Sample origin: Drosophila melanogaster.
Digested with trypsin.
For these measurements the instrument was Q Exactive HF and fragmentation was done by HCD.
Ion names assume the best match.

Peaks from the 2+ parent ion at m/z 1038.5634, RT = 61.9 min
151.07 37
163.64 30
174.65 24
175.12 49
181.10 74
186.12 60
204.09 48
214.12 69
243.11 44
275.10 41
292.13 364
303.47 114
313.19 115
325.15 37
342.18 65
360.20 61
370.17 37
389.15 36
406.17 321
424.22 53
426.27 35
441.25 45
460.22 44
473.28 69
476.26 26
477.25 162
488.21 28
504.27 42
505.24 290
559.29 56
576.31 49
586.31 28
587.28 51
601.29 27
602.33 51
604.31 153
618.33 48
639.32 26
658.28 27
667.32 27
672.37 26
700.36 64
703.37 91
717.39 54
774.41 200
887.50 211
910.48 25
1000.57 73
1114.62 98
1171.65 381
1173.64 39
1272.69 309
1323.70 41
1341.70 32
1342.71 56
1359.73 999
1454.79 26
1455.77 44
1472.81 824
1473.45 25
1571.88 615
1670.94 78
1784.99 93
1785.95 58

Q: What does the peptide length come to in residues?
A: Length: 19 residues.

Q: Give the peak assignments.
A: 175.12 -> y1 +R | 360.20 -> y3 +GQ | 473.28 -> y4 +L | 602.33 -> y5 +E | 703.37 -> y6 +T | 774.41 -> y7 +A | 887.50 -> y8 +I | 1000.57 -> y9 +I | 1114.62 -> y10 +N | 1171.65 -> y11 +G | 1272.69 -> y12 +T | 1359.73 -> y13 +S | 1472.81 -> y14 +I | 1571.88 -> y15 +V | 1670.94 -> y16 +V | 1784.99 -> y17 +N | 292.13 -> b2 +YQ | 406.17 -> b3 +N | 505.24 -> b4 +V | 604.31 -> b5 +V | 717.39 -> b6 +I | 1341.70 -> y13-H2O | 1454.79 -> y14-H2O | 1455.77 -> y14-NH3 | 275.10 -> b2-NH3 | 389.15 -> b3-NH3 | 488.21 -> b4-NH3 | 587.28 -> b5-NH3 | 700.36 -> b6-NH3 | 477.25 -> a4 | 576.31 -> a5 | 186.12 -> internal-NV-CO | 214.12 -> internal-NV | 243.11 -> internal-QN | 313.19 -> internal-NVV | 342.18 -> internal-QNV | 426.27 -> internal-NVVI | 441.25 -> internal-QNVV

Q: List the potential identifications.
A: YQNVVISTGNIIATELGQR, probability 0.99

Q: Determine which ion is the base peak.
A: It is y13 at m/z 1359.73: the last 13 residues (STGNIIATELGQR), charge 1+.

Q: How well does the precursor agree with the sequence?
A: The computed m/z is 1038.5578; the error is therefore +5.4 ppm.